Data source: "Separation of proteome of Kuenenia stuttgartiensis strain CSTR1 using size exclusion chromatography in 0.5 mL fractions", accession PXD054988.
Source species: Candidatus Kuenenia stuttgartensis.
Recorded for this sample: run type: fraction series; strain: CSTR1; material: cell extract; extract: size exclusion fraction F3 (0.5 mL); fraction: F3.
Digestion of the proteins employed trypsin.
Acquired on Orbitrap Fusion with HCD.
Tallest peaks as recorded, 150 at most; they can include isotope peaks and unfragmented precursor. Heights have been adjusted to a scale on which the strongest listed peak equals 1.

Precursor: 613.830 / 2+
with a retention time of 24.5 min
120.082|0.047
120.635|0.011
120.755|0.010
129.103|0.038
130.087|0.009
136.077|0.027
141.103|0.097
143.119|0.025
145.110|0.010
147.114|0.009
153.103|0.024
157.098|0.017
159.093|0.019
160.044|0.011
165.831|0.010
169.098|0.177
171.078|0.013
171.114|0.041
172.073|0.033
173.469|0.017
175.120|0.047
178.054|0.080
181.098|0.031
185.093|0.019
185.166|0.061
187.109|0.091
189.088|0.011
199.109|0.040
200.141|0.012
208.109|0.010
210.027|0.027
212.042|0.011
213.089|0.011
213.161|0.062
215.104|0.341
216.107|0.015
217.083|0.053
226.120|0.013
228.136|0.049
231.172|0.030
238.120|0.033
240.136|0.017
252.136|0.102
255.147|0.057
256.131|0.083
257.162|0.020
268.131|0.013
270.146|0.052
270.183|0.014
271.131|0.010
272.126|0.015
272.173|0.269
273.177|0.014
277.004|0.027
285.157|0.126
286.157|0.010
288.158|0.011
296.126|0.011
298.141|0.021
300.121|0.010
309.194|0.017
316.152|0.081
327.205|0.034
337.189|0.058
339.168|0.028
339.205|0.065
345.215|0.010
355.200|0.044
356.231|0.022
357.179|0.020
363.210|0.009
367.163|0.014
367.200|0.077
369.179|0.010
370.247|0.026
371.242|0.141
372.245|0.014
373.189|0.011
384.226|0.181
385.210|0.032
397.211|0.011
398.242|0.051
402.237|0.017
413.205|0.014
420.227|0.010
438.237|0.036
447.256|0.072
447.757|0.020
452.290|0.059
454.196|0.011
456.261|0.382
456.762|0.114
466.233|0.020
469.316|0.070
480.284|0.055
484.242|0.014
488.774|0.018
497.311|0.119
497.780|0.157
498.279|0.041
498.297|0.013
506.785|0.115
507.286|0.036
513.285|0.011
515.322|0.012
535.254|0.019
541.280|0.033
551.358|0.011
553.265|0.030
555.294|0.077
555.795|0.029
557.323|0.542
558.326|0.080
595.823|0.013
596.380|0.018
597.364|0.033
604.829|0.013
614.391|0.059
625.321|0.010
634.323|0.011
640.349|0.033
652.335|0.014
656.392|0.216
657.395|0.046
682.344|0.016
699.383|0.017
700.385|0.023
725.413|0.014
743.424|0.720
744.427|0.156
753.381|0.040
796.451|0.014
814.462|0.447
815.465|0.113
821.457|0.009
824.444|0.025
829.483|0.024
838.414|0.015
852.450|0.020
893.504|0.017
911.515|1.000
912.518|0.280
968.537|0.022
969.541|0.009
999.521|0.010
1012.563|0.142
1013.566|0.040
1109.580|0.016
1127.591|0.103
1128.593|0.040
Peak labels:
175.12: y1 +R
272.17: y2 +P
371.24: y3 +V
557.32: y4 +W
656.39: y5 +V
743.42: y6 +S
814.46: y7 +A
911.52: y8 +P
456.26: y8^2
1012.56: y9 +T
506.79: y9^2
1127.59: y10 +D
215.10: b2 +VD
316.15: b3 +T
413.21: b4 +P
484.24: b5 +A
255.15: y2-NH3
725.41: y6-H2O
363.21: y6-H2O^2
796.45: y7-H2O
893.50: y8-H2O
447.26: y8-H2O^2
497.78: y9-H2O^2
1109.58: y10-H2O
555.29: y10-H2O^2
298.14: b3-H2O
466.23: b5-H2O
553.27: b6-H2O
652.34: b7-H2O
838.41: b8-H2O
187.11: a2
288.16: a3
385.21: a4
604.83: prec-H2O^2
141.10: int(PA-CO)
169.10: int(PA)
171.11: int(TP-CO)
181.10: int(TP-H2O)
189.09: int(DT-CO)
199.11: int(TP)
217.08: int(DT)
238.12: int(PAS-H2O)
252.14: int(TPA-H2O)
256.13: int(PAS)
270.15: int(TPA)
286.16: int(VW)
355.20: int(PASV)
357.18: int(TPAS)
373.19: int(SVW)
541.28: int(PASVW)
640.35: int(PASVWV)
159.09: imm(W)
216.11: b2+i
273.18: y2+i
372.25: y3+i
447.76: y8-H2O^2+i
456.76: y8^2+i
498.28: y9-H2O^2+i
507.29: y9^2+i
555.80: y10-H2O^2+i
558.33: y4+i
657.40: y5+i
744.43: y6+i
815.47: y7+i
912.52: y8+i
1013.57: y9+i
1128.59: y10+i
Putative IDs:
  VDTPASVWVPR - secure
Formula: C56H87N15O16 | Bonds covered: 10 of 10 | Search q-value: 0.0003 | Source protein: Exported protein (KsCSTR_00790, Q1PV57) | Residues: 99-109 | Species: Kuenenia stuttgartiensis | Observed mass: 1225.645 Da | Stretches of unproven order: none